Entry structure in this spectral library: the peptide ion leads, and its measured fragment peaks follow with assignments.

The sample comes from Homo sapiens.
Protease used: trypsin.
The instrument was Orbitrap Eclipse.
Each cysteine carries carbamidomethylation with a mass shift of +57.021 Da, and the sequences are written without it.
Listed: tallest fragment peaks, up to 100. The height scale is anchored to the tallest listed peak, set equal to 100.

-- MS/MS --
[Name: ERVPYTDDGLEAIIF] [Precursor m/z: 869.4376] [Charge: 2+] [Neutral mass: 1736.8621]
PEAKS
[1346.6244,100] "b(12)" | [181.5101,67] |
[1459.7036,66] "b(13)" | [638.2968,54] "b(11) 2+" |
[1101.5845,54] | [673.8162,44] "b(12) 2+" |
[996.6138,43] | [1264.6526,41] |
[120.0804,39] "imm F" | [1033.4607,38] "b(9)" |
[1100.5551,33] | [1431.7158,32] "a(13)" |
[344.1979,29] | [279.1708,28] "y(2)" |
[261.1591,26] "y(2)-H2O" | [917.4664,26] |
[1275.5878,25] "b(11)" | [1146.5427,24] "b(10)" |
[988.4995,24] | [573.7753,21] "b(10) 2+" |
[715.4316,20] | [517.2321,19] "b(9) 2+" |
[362.2052,19] | [136.0752,19] "imm Y" |
[1102.5746,17] | [385.2196,15] "b(3)" |
[976.4350,15] "b(8)" | [861.4082,14] "b(7)" |
[249.1613,14] | [1247.6102,13] |
[1107.6422,13] | [374.2427,13] "y(3)-H2O" |
[559.7798,13] | [200.1390,12] |
[929.4989,12] | [1319.6553,12] |
[629.2901,11] "b(11)-H2O 2+" | [215.1394,11] |
[233.1643,11] | [227.1768,11] "internal II" |
[589.3340,11] | [1214.6371,11] |
[664.8126,10] "b(12)-H2O 2+" | [772.8015,10] |
[1328.6147,10] "b(12)-H2O" | [641.3087,10] |
[476.2508,10] | [1686.6542,10] |
[129.1029,9] | [228.1337,9] |
[702.4201,9] | [462.6859,9] |
[575.2556,9] | [153.3376,9] |
[295.7383,9] | [197.1283,8] "internal VP" |
[159.2836,8] | [102.8510,7]
Assignment confidence: secure, 99%

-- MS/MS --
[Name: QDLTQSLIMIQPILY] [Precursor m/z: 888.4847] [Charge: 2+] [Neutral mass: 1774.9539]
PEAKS
[505.3027,100] "y(4)" | [211.1434,81] "internal PI" |
[183.1489,81] "internal PI-CO" | [324.2289,71] "internal PIL" |
[295.1650,60] "y(2)" | [181.5115,52] |
[1030.5236,51] "b(9)" | [899.4832,49] "b(8)" |
[786.4035,47] "b(7)" | [882.4694,36] |
[633.3643,31] "y(5)" | [1012.5288,30] |
[881.4656,29] "b(8)-H2O" | [615.3511,25] |
[242.1500,25] "internal IQ" | [339.2040,24] "internal IQP" |
[1143.5929,24] | [1144.6205,23] |
[751.3606,22] | [1013.5143,22] |
[515.7664,20] | [182.0814,20] "y(1)" |
[1271.6677,20] "b(11)" | [768.3925,20] "b(7)-H2O" |
[708.3217,18] | [245.1310,18] "internal IM" |
[227.1754,18] "internal LI" | [199.1800,18] "internal LI-CO" |
[579.2867,18] | [787.4201,17] |
[373.1904,16] "internal MIQ" | [640.3267,16] |
[355.0687,16] | [244.0923,15] "b(2)" |
[450.2450,15] | [435.2604,15] |
[314.2085,15] "internal SLI" | [1389.7416,15] |
[357.1774,15] "b(3)" | [1125.5939,14] "b(10)-H2O" |
[988.5308,14] | [434.2747,14] |
[622.3127,13] | [543.3163,13] |
[458.2218,13] "b(4)" | [572.3102,13] |
[685.3563,13] | [638.2810,13] |
[239.0926,13] | [771.4195,12] |
[120.0810,12] | [658.3506,12] |
[1606.6759,11] | [655.3082,11] "b(6)-H2O" |
[569.2594,11] "b(5)-NH3" | [407.2659,11] |
[217.1346,11] | [149.2264,10] |
[540.2783,10] | [153.9936,10] |
[130.6889,10] | [156.2420,9]
Assignment confidence: secure, 99%

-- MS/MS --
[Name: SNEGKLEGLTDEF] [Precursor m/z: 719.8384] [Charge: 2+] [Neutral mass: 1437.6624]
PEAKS
[277.1179,100] "y(2)-H2O" | [181.4822,97] |
[217.0812,71] "internal TD" | [202.0816,66] "b(2)" |
[1144.5446,66] "b(11)" | [245.0764,66] "internal DE" |
[928.4761,53] "b(9)" | [953.4568,51] |
[758.3635,46] "b(7)" | [166.0856,46] "y(1)" |
[943.4659,36] | [346.1244,35] "internal TDE" |
[331.1241,35] "b(3)" | [516.2361,34] "b(5)" |
[952.4546,33] | [1029.5179,32] "b(10)" |
[120.0800,32] "imm F" | [1108.5564,30] "y(10)" |
[629.3252,29] "b(6)" | [814.4297,26] |
[855.3846,25] | [136.0757,25] |
[815.4046,25] | [1237.5897,22] "y(11)" |
[1219.6045,21] | [925.4639,21] |
[1273.5819,20] "b(12)" | [185.0549,19] "b(2)-NH3" |
[911.4330,19] "b(9)-NH3" | [129.1016,19] |
[741.3439,19] "b(7)-NH3" | [1011.5071,18] "b(10)-H2O" |
[102.0543,18] "imm E" | [295.1273,17] "y(2)" |
[498.2233,17] "b(5)-H2O" | [1051.5082,17] |
[511.2027,16] "y(4)" | [387.1862,15] "internal GLTD" |
[740.3624,15] "b(7)-H2O" | [524.4896,15] |
[1107.4838,15] | [279.1328,14] |
[710.8339,14] "precursor-H2O 2+" | [314.0991,14] "b(3)-NH3" |
[992.0957,13] | [498.6907,13] |
[810.3329,13] | [189.0841,13] |
[220.2263,12] | [499.3639,12] |
[109.4318,12] | [187.1426,11] |
[102.0615,11]
Assignment confidence: secure, 99%